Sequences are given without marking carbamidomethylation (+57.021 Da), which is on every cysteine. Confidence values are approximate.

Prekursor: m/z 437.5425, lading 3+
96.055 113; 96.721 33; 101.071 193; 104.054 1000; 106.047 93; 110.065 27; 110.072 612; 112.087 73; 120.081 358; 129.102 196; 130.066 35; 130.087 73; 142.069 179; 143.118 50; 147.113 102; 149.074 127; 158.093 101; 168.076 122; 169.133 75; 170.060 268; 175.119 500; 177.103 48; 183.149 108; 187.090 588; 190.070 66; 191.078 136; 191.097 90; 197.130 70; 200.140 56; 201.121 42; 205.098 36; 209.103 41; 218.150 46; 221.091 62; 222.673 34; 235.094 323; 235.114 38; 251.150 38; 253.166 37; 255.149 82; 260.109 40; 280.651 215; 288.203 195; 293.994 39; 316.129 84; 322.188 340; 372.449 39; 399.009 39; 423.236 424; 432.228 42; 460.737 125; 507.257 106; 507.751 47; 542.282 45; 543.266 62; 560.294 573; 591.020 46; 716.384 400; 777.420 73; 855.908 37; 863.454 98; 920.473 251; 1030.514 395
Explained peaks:
175.119 → y1
322.188 → y2
423.236 → y3
560.294 → y4
280.651 → y4^2+
716.384 → y6
863.454 → y7
432.228 → y7^2+
920.473 → y8
460.737 → y8^2+
158.093 → y1-NH3
542.282 → y4-H2O
543.266 → y4-NH3
1030.514 → y9-H2O
235.094 → a2
177.103 → internal GF-CO
205.098 → internal GF
101.071 → Q immonium
104.054 → M immonium
110.072 → H immonium
112.087 → R-NH3 immonium
120.081 → F immonium
Putative IDs:
1. MMQGFGVHTFR [secure]
Calculated mass: 1309.6060 Da | Precursor mass error: -0.2 ppm | Explained intensity: 62% | Bond coverage: 7 of 10 | Organism: Streptomyces rimosus | Neutral mass: 1309.606 Da

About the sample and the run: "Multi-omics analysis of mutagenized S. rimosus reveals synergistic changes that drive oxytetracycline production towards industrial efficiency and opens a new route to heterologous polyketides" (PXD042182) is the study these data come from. The biological source of the sample is Streptomyces rimosus subsp. rimosus. Experimental condition: material: cells. The enzyme used for digestion was trypsin. Measurements were performed with Q Exactive HF as the instrument. These are deconvoluted peaks, so an ion of higher charge, the precursor included, can appear at its 1+ m/z.